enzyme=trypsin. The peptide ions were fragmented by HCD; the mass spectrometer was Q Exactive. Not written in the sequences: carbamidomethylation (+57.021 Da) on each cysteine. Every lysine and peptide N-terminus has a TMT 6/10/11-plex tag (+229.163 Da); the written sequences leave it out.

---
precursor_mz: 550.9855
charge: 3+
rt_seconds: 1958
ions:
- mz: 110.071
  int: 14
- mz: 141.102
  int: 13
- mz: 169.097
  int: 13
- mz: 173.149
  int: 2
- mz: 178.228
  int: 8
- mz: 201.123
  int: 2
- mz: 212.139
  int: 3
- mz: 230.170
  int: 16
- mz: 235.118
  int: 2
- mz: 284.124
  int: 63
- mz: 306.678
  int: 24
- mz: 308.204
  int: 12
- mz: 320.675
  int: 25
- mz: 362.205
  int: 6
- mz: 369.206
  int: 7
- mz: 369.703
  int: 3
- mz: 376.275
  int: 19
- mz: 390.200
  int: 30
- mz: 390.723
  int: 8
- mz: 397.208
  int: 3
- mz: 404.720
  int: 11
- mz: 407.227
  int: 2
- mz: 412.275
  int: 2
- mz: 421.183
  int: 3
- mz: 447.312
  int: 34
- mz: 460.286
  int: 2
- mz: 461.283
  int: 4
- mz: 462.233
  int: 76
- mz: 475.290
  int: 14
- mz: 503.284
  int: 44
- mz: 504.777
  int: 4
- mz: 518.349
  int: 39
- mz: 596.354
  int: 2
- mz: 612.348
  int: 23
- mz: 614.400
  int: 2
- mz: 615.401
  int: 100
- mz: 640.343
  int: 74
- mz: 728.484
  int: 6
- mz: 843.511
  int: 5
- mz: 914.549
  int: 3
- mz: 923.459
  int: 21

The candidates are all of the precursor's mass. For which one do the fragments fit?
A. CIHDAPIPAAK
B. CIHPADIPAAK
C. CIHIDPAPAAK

It is B, CIHPADIPAAK. Matched fragment ions of the b and y series: 12 for A, 15 for B and 9 for C.

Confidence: 99%
Annotation: 615.401 [y(4)+]; 462.233 [b(6)++]; 640.343 [b(3)+]; 284.124 [int PAD]; 503.284 [b(2)+]; 518.349 [y(3)+]; 447.312 [y(2)+]; 390.200 [b(1)+]; 320.675 [b(3)++]; 612.348 [a(3)+]; 923.459 [b(6)+]; 376.275 [y(1)+]; 230.170 [cleaved tag]; 110.071 [imm H]; 475.290 [a(2)+]; 169.097 [int PA]; 141.102 [int PA-CO]; 308.204 [y(4)++]; 404.720 [b(5)++]; 362.205 [a(1)+]; 728.484 [y(5)+]; 843.511 [y(6)+]; 397.208 [int PADI]; 421.183 [int HPAD]; 914.549 [y(7)+]; 235.118 [int HP]